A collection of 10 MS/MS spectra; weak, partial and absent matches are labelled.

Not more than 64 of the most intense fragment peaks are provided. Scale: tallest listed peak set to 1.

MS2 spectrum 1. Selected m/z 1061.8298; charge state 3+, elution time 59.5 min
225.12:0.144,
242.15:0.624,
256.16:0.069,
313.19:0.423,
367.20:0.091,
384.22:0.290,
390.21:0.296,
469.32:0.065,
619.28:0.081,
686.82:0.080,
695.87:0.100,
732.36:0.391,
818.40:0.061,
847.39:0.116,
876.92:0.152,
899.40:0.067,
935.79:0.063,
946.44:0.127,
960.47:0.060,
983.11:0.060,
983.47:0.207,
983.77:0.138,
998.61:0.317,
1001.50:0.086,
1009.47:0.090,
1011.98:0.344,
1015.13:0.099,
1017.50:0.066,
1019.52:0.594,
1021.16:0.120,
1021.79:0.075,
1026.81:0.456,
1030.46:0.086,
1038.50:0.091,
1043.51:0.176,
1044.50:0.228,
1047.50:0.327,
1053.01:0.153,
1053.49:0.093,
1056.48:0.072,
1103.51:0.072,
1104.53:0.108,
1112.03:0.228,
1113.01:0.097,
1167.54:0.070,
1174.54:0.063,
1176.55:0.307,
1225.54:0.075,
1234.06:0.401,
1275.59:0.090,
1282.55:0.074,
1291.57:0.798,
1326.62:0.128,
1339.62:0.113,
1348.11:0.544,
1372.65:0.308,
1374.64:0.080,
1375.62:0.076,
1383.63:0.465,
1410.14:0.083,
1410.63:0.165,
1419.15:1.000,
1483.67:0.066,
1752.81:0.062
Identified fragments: none
Peptide matches: unknown
Precursor neutral mass: 3182.468 Da

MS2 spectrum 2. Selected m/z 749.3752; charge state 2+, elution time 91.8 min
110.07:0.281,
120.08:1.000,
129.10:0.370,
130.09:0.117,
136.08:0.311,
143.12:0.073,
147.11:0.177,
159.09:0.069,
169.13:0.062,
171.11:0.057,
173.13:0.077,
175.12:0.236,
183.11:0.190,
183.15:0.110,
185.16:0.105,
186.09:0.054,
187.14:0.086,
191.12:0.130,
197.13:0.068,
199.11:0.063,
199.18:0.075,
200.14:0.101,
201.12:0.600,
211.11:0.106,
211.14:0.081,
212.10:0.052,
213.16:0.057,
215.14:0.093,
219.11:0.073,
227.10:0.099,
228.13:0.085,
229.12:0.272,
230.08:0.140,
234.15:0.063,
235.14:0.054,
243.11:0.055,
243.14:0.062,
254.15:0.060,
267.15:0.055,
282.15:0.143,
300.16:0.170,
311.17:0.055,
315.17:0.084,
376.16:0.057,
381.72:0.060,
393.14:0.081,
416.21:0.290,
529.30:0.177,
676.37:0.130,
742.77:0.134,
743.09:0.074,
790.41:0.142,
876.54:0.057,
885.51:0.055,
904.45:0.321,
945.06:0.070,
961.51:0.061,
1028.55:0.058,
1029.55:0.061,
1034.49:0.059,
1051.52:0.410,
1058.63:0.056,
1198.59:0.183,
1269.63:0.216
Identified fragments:
m/z 120.08: imm. F
m/z 129.10: y1-H2O
m/z 130.09: y1-NH3
m/z 143.12: internal-VA-CO
m/z 147.11: y1
m/z 171.11: internal-VA
m/z 187.14: internal-LT-CO
m/z 191.12: internal-AF-CO
m/z 197.13: internal-LT-H2O
m/z 200.14: y2-H2O
m/z 201.12: a2
m/z 211.11: b2-H2O
m/z 215.14: internal-LT
m/z 219.11: internal-AF
m/z 229.12: b2
m/z 282.15: b3-H2O
m/z 300.16: b3
m/z 315.17: y3
m/z 416.21: y4
m/z 529.30: y5
m/z 676.37: y6
m/z 790.41: y7
m/z 904.45: y8
m/z 1034.49: y9-NH3
m/z 1051.52: y9
m/z 1198.59: y10
m/z 1269.63: y11
Peptide matches: {"EVAFFNNFLTD[-18.0106]AK": "70%", "EVAFFNNFLT[-18.0106]DAK": "5%"}
The doubt is over which residue is modified.
Precursor neutral mass: 1496.736 Da

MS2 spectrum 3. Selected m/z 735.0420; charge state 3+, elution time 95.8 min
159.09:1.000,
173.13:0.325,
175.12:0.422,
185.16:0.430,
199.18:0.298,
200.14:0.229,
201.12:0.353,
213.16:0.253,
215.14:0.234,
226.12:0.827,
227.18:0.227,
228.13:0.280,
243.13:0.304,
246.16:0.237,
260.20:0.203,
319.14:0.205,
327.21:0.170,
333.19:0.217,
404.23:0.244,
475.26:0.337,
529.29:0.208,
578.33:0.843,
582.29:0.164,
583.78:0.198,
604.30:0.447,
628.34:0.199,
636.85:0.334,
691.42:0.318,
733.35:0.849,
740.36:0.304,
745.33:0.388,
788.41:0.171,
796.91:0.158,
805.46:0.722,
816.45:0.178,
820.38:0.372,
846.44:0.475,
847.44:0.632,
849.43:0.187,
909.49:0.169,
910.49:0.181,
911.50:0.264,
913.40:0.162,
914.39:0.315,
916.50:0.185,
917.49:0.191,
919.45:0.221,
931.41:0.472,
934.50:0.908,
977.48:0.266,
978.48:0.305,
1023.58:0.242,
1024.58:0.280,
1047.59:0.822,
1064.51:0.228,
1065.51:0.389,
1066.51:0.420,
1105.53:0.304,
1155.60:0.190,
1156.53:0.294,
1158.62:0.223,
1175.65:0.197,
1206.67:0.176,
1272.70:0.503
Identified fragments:
m/z 159.09: imm. W
m/z 260.20: y2
m/z 319.14: internal-GNF
m/z 578.33: y5
m/z 582.29: internal-PQLEN
m/z 628.34: y11-NH3²⁺
m/z 636.85: y11²⁺
m/z 691.42: y6
m/z 745.33: b7
m/z 805.46: y7
m/z 913.40: b8-H2O
m/z 914.39: b8-NH3
m/z 916.50: y8-H2O
m/z 931.41: b8
m/z 934.50: y8
m/z 1047.59: y9
m/z 1156.53: b10
m/z 1158.62: y10-NH3
m/z 1175.65: y10
m/z 1272.70: y11
Peptide matches: {"VN[+0.9840]ESSLNWPQLENIGNFIK": "60%", "VNESSLN[+0.9840]WPQLENIGNFIK": "35%"}
The doubt is over which residue is modified.
Organism: Homo sapiens
Precursor neutral mass: 2202.104 Da

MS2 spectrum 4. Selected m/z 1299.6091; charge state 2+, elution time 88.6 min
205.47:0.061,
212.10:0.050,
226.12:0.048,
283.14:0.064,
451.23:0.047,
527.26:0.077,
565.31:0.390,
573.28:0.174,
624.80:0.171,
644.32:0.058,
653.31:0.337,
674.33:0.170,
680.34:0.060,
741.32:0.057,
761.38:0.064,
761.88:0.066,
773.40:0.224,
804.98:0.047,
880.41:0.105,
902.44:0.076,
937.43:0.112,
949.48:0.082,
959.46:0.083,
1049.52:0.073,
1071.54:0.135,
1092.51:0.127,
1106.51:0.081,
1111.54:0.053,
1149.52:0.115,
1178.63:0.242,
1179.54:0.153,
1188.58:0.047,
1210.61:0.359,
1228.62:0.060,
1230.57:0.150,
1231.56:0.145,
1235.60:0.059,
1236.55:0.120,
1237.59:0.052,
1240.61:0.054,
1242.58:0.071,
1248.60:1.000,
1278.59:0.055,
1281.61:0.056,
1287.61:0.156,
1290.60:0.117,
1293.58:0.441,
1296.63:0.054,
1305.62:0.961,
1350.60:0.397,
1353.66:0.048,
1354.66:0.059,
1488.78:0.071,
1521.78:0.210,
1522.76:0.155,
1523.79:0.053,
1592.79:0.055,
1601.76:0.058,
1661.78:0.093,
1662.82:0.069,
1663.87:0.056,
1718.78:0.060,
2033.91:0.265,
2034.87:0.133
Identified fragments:
m/z 212.10: b3
m/z 527.26: b6
m/z 565.31: y5
m/z 624.80: y11²⁺
m/z 674.33: b7
m/z 680.34: y6
m/z 773.40: b8
m/z 880.41: y8
m/z 902.44: b9
m/z 1049.52: b10
m/z 1230.57: y11-H2O
m/z 1231.56: y11-NH3
m/z 1242.58: y21²⁺
m/z 1248.60: y11
m/z 1290.60: parent-H2O²⁺
m/z 1350.60: b12
m/z 1718.78: b15
m/z 2033.91: b18
Peptide matches: {"GGPPFAFVEFE[+57.0215]DPRDAEDAVYGR": "25%", "GGPPFAFVEFEDPRDAE[+57.0215]DAVYGR": "15%", "GGPPFAFVEFED[+57.0215]PRDAEDAVYGR": "15%", "GGPPFAFVE[+57.0215]FEDPRDAEDAVYGR": "5%"}
The doubt is over which residue is modified.
Precursor neutral mass: 2597.204 Da

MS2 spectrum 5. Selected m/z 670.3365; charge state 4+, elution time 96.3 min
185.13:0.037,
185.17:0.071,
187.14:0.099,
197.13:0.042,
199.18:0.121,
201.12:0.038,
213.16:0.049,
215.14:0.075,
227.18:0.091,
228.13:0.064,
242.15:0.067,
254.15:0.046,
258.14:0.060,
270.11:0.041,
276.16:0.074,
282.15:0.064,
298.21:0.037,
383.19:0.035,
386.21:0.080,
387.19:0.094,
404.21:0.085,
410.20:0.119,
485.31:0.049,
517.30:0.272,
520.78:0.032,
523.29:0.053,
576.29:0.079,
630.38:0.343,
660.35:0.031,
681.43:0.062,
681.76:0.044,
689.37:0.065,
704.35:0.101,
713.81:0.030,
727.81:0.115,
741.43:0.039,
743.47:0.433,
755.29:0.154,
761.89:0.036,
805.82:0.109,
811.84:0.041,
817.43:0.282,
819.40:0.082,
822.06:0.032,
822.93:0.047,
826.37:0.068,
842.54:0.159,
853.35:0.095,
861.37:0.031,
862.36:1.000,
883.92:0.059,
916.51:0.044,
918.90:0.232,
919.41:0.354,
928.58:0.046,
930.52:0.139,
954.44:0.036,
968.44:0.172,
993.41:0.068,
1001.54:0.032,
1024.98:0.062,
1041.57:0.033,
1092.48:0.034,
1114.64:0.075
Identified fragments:
m/z 187.14: a2
m/z 197.13: b2-H2O
m/z 215.14: b2
m/z 254.15: internal-PGV
m/z 258.14: y2-H2O
m/z 270.11: internal-PGD
m/z 276.16: y2
m/z 383.19: internal-PGDI
m/z 386.21: y3-H2O
m/z 387.19: y3-NH3
m/z 404.21: y3
m/z 517.30: y4
m/z 630.38: y5
m/z 743.47: y6
m/z 822.93: y15²⁺
m/z 842.54: y7
Peptide matches: {"ITFTGEADQAPGVEPGDIVLLLQEK with a calcium ion in place of two protons (+37.947 Da) (unlocalised)": "40%"}
Precursor neutral mass: 2677.317 Da

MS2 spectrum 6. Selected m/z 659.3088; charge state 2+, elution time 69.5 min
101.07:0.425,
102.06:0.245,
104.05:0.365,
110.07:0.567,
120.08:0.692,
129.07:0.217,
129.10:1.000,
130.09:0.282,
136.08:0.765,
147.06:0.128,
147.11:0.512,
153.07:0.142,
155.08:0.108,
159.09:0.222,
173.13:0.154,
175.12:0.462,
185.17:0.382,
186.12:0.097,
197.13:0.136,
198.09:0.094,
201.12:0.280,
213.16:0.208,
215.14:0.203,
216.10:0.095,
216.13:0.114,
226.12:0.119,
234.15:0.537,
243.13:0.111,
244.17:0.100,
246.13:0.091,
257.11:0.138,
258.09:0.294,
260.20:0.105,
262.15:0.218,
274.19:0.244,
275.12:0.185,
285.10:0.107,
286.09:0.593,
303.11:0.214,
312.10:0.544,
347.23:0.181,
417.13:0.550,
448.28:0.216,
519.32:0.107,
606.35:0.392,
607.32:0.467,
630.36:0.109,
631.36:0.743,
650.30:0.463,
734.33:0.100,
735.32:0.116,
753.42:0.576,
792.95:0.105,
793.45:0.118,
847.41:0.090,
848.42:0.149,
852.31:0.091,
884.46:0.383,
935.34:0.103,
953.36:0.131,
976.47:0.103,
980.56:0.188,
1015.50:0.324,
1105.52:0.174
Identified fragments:
m/z 101.07: a1
m/z 104.05: imm. M
m/z 120.08: imm. F
m/z 129.10: y1-H2O
m/z 130.09: y1-NH3
m/z 147.11: y1
m/z 173.13: internal-LS-CO
m/z 197.13: internal-TL-H2O
m/z 201.12: internal-LS
m/z 215.14: internal-TL
m/z 216.13: y2-H2O
m/z 234.15: y2
m/z 275.12: a2
m/z 285.10: b2-H2O
m/z 286.09: b2-NH3
m/z 303.11: b2
m/z 347.23: y3
m/z 417.13: b3-NH3
m/z 448.28: y4
m/z 519.32: y5
m/z 606.35: y6
m/z 650.30: parent-H2O²⁺
m/z 753.42: y7
m/z 884.46: y8
m/z 953.36: b8-H2O
m/z 1015.50: y9
Peptide matches: {"QC[+71.0371]MMFSATLSK": "75%"}
Precursor neutral mass: 1316.603 Da

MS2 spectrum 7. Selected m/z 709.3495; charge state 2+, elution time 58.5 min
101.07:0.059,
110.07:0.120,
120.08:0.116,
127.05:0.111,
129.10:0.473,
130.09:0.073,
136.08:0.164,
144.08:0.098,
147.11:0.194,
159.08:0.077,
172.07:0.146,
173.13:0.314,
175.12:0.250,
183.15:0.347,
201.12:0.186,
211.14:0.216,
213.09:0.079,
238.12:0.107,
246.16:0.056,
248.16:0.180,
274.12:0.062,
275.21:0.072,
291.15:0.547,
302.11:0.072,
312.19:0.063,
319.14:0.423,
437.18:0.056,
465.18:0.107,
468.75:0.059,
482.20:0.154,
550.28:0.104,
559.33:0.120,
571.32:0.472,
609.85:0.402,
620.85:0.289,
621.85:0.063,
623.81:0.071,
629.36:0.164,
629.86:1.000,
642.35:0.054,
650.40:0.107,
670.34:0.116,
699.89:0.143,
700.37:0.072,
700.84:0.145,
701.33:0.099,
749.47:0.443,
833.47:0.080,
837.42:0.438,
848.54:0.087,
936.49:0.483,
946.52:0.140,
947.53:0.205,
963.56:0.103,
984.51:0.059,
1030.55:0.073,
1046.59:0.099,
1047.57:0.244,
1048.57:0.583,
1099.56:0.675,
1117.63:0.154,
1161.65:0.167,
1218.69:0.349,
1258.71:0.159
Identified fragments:
m/z 110.07: imm. H
m/z 120.08: imm. F
m/z 136.08: imm. Y
m/z 144.08: a1
m/z 172.07: b1
m/z 175.12: y1
m/z 246.16: y2
m/z 291.15: a2
m/z 302.11: b2-NH3
m/z 319.14: b2
m/z 465.18: b3-NH3
m/z 468.75: y8²⁺
m/z 482.20: b3
m/z 550.28: y9²⁺
m/z 571.32: y5
m/z 623.81: y10²⁺
m/z 700.84: parent-NH3²⁺
m/z 837.42: y7
m/z 936.49: y8
m/z 1099.56: y9
Peptide matches: {"[+57.0215]-NFYVEHPEVAR": "65%"}
Precursor neutral mass: 1416.684 Da

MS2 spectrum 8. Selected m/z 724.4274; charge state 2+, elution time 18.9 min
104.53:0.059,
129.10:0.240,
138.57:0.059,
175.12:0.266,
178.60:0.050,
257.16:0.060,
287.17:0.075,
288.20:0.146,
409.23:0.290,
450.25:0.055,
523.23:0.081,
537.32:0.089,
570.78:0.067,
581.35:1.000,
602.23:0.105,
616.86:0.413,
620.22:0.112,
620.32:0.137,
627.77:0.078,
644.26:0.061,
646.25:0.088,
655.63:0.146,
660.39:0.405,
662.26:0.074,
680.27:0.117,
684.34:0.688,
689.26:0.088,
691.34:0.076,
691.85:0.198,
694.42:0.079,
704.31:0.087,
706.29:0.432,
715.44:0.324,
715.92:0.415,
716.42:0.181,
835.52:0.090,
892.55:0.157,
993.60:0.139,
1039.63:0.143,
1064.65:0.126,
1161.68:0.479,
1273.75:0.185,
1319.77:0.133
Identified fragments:
m/z 175.12: y1
m/z 287.17: b3
m/z 409.23: y3
m/z 537.32: y4
m/z 581.35: y11²⁺
m/z 616.86: y12²⁺
m/z 660.39: y13²⁺
m/z 715.92: parent-NH3²⁺
m/z 835.52: y7
m/z 892.55: y8
m/z 993.60: y9
m/z 1039.63: b11
m/z 1064.65: y10
m/z 1161.68: y11
m/z 1273.75: b13
m/z 1319.77: y13
Peptide matches: {"KSAPATGGVK[+14.0157]KPHR": "80%"}
Precursor neutral mass: 1446.840 Da

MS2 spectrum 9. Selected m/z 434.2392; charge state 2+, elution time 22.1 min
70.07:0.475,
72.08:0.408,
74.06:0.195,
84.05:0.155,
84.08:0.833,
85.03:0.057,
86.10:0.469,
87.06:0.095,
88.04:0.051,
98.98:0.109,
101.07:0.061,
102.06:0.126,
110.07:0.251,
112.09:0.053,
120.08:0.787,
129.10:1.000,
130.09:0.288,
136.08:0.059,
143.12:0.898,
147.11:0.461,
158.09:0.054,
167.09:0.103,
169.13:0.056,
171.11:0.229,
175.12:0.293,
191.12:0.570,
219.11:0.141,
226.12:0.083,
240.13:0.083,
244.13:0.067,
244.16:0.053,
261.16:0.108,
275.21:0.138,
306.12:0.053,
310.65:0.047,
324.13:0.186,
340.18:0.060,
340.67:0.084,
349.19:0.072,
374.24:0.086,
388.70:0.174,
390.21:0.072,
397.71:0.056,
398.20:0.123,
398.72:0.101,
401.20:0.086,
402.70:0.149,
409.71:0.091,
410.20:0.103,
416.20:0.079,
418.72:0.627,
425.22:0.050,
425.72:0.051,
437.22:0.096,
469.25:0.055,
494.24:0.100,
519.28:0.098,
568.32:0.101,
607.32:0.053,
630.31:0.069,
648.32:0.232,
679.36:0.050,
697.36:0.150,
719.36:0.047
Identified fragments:
m/z 72.08: imm. V
m/z 84.05: imm. E-H2O
m/z 84.08: imm. K-NH3
m/z 86.10: imm. L/I
m/z 87.06: imm. N
m/z 102.06: imm. E
m/z 110.07: imm. H
m/z 129.10: y1-H2O
m/z 130.09: y1-NH3
m/z 143.12: a2
m/z 147.11: y1
m/z 171.11: b2
m/z 244.13: y2-NH3
m/z 261.16: y2
m/z 340.18: y5-H2O²⁺
m/z 349.19: y5²⁺
m/z 374.24: y3
m/z 390.21: y6-NH3²⁺
m/z 398.72: y6²⁺
m/z 437.22: internal-EH[+57.0215]I
m/z 494.24: b4
m/z 568.32: y4
m/z 607.32: b5
m/z 679.36: y5-H2O
m/z 697.36: y5
Peptide matches: {"AVEH[+57.0215]INK": "70%"}
Precursor neutral mass: 866.464 Da

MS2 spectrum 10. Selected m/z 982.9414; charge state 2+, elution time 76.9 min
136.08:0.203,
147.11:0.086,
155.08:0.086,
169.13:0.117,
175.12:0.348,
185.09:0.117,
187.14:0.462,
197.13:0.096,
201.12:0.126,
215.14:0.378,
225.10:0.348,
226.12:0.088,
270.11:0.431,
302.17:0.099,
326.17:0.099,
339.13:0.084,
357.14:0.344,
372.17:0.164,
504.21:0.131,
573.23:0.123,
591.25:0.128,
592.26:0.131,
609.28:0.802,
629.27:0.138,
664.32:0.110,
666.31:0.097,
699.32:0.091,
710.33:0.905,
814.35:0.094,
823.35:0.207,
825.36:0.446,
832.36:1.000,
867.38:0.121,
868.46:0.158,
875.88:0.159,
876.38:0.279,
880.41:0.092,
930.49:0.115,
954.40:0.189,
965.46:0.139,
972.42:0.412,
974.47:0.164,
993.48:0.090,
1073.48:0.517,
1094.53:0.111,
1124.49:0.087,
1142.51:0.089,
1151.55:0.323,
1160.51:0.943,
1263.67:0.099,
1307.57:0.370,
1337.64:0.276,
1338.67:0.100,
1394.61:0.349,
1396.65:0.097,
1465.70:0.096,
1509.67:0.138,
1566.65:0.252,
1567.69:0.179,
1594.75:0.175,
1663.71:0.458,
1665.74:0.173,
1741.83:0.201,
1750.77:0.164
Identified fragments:
m/z 136.08: imm. Y
m/z 155.08: internal-PG
m/z 175.12: y1
m/z 185.09: internal-SP
m/z 187.14: a2
m/z 197.13: b2-H2O
m/z 201.12: internal-LS
m/z 215.14: b2
m/z 270.11: internal-PGD
m/z 302.17: b3
m/z 357.14: internal-SPGD
m/z 504.21: internal-PGDSF
m/z 592.26: y4-NH3
m/z 609.28: y4
m/z 710.33: y5
m/z 823.35: y14-H2O²⁺
m/z 825.36: y6
m/z 832.36: y14²⁺
m/z 875.88: y15²⁺
m/z 876.38: y15²⁺ iso1
m/z 972.42: y7
m/z 1073.48: y8
m/z 1160.51: y9
m/z 1307.57: y10
m/z 1394.61: y11
m/z 1566.65: y13
m/z 1663.71: y14
Peptide matches: {"TLSPGDSFSTFDTPYC[+71.0371]R": "70%"}
Precursor neutral mass: 1963.868 Da

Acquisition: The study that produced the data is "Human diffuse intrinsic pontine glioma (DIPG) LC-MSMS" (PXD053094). Species sampled: Homo sapiens. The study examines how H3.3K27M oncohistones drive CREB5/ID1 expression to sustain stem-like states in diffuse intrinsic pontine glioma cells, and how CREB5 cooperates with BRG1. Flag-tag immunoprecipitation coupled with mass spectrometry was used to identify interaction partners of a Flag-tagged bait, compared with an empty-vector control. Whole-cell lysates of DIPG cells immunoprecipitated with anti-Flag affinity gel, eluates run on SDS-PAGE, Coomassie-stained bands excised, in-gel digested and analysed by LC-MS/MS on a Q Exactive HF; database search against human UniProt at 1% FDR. Sample details: material: anti-Flag immunoprecipitate from whole-cell lysate; extract: Flag affinity pull-down, SDS-PAGE gel bands. The proteins were cleaved with trypsin. Fragmentation was carried out by HCD, with Q Exactive HF as the instrument.